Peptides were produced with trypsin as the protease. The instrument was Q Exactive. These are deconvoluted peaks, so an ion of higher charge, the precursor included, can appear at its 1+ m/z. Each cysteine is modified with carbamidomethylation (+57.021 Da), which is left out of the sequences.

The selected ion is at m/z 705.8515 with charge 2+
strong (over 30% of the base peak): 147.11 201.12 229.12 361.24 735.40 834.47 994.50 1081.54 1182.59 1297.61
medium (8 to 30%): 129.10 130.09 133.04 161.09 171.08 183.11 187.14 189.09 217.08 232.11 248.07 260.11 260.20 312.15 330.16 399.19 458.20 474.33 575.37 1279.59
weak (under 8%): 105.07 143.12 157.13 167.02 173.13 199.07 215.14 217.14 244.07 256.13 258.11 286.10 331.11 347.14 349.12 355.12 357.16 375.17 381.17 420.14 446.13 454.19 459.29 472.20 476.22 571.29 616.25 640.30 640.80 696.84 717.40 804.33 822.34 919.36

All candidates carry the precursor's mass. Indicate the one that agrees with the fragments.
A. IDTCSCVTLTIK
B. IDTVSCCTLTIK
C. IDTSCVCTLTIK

Choose C, IDTSCVCTLTIK.

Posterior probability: 99%
Labelled peaks: 735.40 (y6), 994.50 (y8), 229.12 (b2), 834.47 (y7), 1081.54 (y9), 1297.61 (y11), 201.12 (a2), 1182.59 (y10), 361.24 (y3), 147.11 (y1), 133.04 (C(cam) immonium), 575.37 (y5), 260.20 (y2), 474.33 (y4), 189.09 (internal TS), 330.16 (b3), 130.09 (y1-17), 129.10 (y1-18), 399.19 (b4-18), 171.08 (internal TS-18), 217.08 (internal DT), 161.09 (internal TS-28), 1279.59 (y11-18), 232.11 (internal CV-28), 248.07 (internal SC), 312.15 (b3-18), 260.11 (internal CV), 187.14 (internal TL-28), 476.22 (internal CTLT), 331.11 (internal TSC-18), 640.80 (y11-17^2+), 215.14 (internal TL), 717.40 (y6-18), 375.17 (internal CTL), 349.12 (internal TSC), 640.30 (y11-18^2+), 199.07 (internal DT-18), 347.14 (internal SCV), 919.36 (b8-18), 420.14 (internal CVC), 696.84 (p-18^2+)